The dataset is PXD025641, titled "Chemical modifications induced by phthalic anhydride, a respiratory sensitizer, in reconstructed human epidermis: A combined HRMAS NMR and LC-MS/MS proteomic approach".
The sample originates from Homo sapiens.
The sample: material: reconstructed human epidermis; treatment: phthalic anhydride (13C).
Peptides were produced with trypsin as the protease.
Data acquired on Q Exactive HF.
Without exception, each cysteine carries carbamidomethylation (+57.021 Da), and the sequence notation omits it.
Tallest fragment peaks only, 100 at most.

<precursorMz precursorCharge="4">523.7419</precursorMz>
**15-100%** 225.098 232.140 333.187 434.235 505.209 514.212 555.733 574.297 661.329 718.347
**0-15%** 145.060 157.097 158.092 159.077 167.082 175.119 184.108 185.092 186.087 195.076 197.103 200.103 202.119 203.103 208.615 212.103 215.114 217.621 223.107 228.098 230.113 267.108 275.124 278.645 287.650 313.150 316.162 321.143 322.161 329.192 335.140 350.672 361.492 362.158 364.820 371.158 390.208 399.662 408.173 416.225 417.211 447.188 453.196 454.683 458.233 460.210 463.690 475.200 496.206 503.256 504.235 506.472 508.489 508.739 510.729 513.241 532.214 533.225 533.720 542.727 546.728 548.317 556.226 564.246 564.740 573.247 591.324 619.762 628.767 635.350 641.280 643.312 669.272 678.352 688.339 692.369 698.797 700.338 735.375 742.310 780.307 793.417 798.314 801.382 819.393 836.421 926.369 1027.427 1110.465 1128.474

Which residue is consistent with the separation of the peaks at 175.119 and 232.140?
A gap of 57.021 fits glycine (G), residue mass 57.021.

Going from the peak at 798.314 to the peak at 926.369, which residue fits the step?
Observed difference: 128.055. Matching residue: glutamine (Q). Residue mass: 128.059.

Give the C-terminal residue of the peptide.
Residue: arginine (R).

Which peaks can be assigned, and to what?
y4 at 434.235, y3 at 333.187, y7-NH3 at 718.347, b10-H2O++ at 555.733, b2 at 225.098, y6-NH3 at 661.329, y5-NH3 at 574.297, b9++ at 514.212, y2 at 232.140, b9-H2O++ at 505.209, b8++ at 463.690, y1 at 175.119, b10++ at 564.740, b11++ at 628.767, y4-H2O at 416.225, y8-NH3 at 819.393, b11-H2O++ at 619.762, y7 at 735.375, b7++ at 399.662, b10-NH3++ at 556.226, b7 at 798.314, y6 at 678.352, y1-NH3 at 158.092, QT-H2O internal at 212.103, TT-H2O internal at 185.092, b6++ at 335.140, b5 at 532.214, y5 at 591.324, b6 at 669.272, QT internal at 230.113, TG internal at 159.077, b8 at 926.369, QT-CO internal at 202.119, y8 at 836.421, y3-NH3 at 316.162, a6 at 641.280, y2-NH3 at 215.114, y5-NH3++ at 287.650, TT internal at 203.103, y4++ at 217.621, y4-NH3 at 417.211, y9+++ at 322.161, b13-H2O++ at 698.797, b14-H2O++ at 742.310, b12+++ at 453.196, b10-H2O at 1110.465, b7-H2O at 780.307, b9 at 1027.427, b10 at 1128.474, y4-H2O++ at 208.615, a2 at 197.103, b8-H2O++ at 454.683, HE internal at 267.108, SG internal at 145.060

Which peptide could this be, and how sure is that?
HSYSGHEQTTQTGSR(cit)TTGR (0.90)

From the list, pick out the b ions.
b2, b5, b6, b7, b8, b9, b10, b11 and b12.